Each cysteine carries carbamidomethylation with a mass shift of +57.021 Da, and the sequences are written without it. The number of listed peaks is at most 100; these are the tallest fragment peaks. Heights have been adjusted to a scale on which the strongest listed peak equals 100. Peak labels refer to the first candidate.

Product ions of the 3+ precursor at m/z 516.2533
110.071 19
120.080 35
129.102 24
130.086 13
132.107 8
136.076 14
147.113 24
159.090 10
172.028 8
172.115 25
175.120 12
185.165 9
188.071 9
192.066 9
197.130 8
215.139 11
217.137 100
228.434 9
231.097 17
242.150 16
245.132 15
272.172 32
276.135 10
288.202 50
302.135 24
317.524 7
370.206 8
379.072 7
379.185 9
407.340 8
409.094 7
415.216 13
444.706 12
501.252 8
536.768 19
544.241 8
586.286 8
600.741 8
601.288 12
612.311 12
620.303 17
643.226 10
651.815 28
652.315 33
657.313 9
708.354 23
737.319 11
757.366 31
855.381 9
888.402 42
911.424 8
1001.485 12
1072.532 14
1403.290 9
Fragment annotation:
110.071: imm(H)
129.102: y1-H2O
130.086: y1-NH3
147.113: y1
197.130: int. LT-H2O
215.139: int. LT
217.137: a2
231.097: int. TE
245.132: b2
302.135: int. TEA
379.185: y6++
415.216: int. LTEA
444.706: y7++
501.252: y8++
536.768: y9++
601.288: y10++
620.303: y5
651.815: y11++
652.315: y11++ 13C
708.354: y12++
757.366: y6
888.402: y7
1001.485: y8
1072.532: y9
Top candidate: MLTEAIMHDCVVK [confident]
Molecular formula: C65H111N17O20S3; Calculated mass: 1545.7353 Da; Error: +1.8 ppm; Share of listed intensity explained: 58%; Backbone bonds with an ion: 9 of 12; Measured neutral mass: 1545.738 Da; Order not fixed by the main ion series: D9-V12

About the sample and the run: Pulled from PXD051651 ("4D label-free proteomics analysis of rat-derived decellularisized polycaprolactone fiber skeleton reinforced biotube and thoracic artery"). This sample is of Rattus norvegicus origin. Sample conditions: material: decellularized polycaprolactone fiber reinforced biotube. enzyme=trypsin. Fragmentation by HCD; spectra measured on Orbitrap Fusion.